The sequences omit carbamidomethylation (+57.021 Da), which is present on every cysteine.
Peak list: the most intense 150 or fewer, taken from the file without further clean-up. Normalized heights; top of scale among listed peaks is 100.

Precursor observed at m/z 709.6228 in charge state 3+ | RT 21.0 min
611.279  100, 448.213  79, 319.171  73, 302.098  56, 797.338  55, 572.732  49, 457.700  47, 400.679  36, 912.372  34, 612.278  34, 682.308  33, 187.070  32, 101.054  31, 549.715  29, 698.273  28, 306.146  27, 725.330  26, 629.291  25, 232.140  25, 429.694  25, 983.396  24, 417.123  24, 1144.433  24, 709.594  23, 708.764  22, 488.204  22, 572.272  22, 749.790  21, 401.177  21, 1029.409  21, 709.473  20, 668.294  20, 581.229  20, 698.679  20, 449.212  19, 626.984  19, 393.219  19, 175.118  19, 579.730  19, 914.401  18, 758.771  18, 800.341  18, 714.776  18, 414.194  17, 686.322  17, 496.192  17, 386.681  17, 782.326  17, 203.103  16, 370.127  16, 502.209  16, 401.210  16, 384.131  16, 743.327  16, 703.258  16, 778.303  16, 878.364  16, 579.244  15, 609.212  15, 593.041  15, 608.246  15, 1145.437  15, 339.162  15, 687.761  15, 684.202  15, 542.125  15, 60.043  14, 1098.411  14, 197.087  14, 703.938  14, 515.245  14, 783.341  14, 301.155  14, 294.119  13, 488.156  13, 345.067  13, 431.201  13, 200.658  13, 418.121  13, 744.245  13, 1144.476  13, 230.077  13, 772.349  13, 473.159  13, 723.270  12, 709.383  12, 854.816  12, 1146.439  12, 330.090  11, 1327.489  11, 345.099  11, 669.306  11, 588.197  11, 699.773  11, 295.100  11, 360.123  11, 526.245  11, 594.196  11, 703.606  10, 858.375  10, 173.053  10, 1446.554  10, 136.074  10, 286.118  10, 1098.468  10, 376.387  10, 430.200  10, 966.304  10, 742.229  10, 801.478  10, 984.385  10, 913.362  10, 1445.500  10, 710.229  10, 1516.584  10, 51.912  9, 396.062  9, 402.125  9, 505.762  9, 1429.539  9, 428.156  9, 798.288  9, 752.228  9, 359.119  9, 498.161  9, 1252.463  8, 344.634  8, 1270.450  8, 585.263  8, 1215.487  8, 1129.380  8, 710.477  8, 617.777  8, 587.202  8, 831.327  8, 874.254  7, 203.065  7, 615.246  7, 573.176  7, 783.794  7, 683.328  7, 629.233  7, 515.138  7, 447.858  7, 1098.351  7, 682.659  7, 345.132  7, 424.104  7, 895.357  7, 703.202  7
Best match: TPTTGGGGGGGGGDDADDAYESGR
P(correct): 0.98
Error: +2.1 ppm
Bonds covered: 18 of 23
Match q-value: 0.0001
Neutral mass: 2125.847 Da
Matched peaks: 175.118 = y1 +R, 232.140 = y2 +G, 319.171 = y3 +S, 448.213 = y4 +E, 611.279 = y5 +Y, 306.146 = y5++, 682.308 = y6 +A, 797.338 = y7 +D, 912.372 = y8 +D, 983.396 = y9 +A, 1098.411 = y10 +D, 549.715 = y10++, 1327.489 = y13 +GGD, 749.790 = y16++ +GGG, 778.303 = y17++ +G, 401.210 = b4, 515.245 = b6 +GG, 572.272 = b7 +G, 629.291 = b8 +G, 686.322 = b9 +G, 743.327 = b10 +G, 800.341 = b11 +G, 914.401 = b13 +GG, 1029.409 = b14 +D, 1144.433 = b15 +D, 1215.487 = b16 +A, 1516.584 = b19 +DDA, 301.155 = y3-H2O, 430.200 = y4-H2O, 895.357 = y8-NH3, 1252.463 = y12-H2O, 798.288 = y18-NH3++, 854.816 = y20-H2O++, 668.294 = b9-H2O, 725.330 = b10-H2O, 782.326 = b11-H2O, 703.606 = precursor-H2O+++, 173.053 = int GD, 187.070 = int DA, 203.103 = int TT, 230.077 = int GGD, 302.098 = int DDA, 359.119 = int GDDA, 414.194 = int PTTGG, 417.123 = int DDAD, 60.043 = immonium S, 136.074 = immonium Y, 449.212 = y4 M+1, 612.278 = y5 M+1, 703.938 = precursor-H2O+++ M+1, 1145.437 = b15 M+1, 1146.439 = b15 M+2

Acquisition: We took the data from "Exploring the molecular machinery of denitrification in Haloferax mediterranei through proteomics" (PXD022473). Sample origin: Haloferax mediterranei ATCC 33500. The sample: strain: R-4 (ATCC 33500); material: membrane fraction (detergent micelles); genotype: wild type; treatment: anaerobic with 50 mM nitrate (denitrifying); time: 6 days anaerobic incubation; medium: 20% salt water with 0.5% yeast extract; extract: Triton X-100 solubilised membrane proteins; method: reversed-phase peptide LC, positive ESI QTOF, Auto MS/MS. For digestion, trypsin was used. Fragmentation method: CID.